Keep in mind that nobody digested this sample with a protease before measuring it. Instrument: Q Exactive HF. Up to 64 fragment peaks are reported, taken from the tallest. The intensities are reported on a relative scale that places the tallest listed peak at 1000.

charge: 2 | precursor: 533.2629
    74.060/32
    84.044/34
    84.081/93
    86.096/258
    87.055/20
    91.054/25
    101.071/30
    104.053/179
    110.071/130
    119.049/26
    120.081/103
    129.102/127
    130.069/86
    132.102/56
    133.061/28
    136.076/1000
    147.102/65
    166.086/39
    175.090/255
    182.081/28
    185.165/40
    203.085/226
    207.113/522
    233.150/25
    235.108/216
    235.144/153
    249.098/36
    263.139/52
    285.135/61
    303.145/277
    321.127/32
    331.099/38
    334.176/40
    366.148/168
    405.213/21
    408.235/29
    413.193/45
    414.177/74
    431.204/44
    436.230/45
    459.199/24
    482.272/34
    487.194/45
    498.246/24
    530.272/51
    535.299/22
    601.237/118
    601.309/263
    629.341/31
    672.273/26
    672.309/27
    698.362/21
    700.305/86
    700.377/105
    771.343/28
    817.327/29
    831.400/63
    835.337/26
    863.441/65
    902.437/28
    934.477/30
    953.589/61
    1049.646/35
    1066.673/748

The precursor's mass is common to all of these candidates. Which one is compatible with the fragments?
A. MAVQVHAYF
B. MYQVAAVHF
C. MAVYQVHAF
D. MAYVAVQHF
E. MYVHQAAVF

Answer: D

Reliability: 99%
Identified fragments:
84.044 imm. Q-NH3
101.071 imm. Q
104.053 imm. M
110.071 imm. H
120.081 imm. F
136.076 imm. Y
166.086 y1
175.090 a2
203.085 b2
235.144 int(YV-CO)
263.139 int(YV)
285.135 y2-H2O
303.145 y2
334.176 int(AYV)
366.148 b3
405.213 int(AYVA)
413.193 y3-H2O
414.177 y3-NH3
431.204 y3
436.230 int(AVQH)
530.272 y4
601.309 y5
700.377 y6
863.441 y7
934.477 y8
Probable second peptide in the scan: YASDFHNVL (2+), giving y1 132.102, b2 235.108, y4 482.272, y5 629.341, y7 831.400, b7 835.337, y8 902.437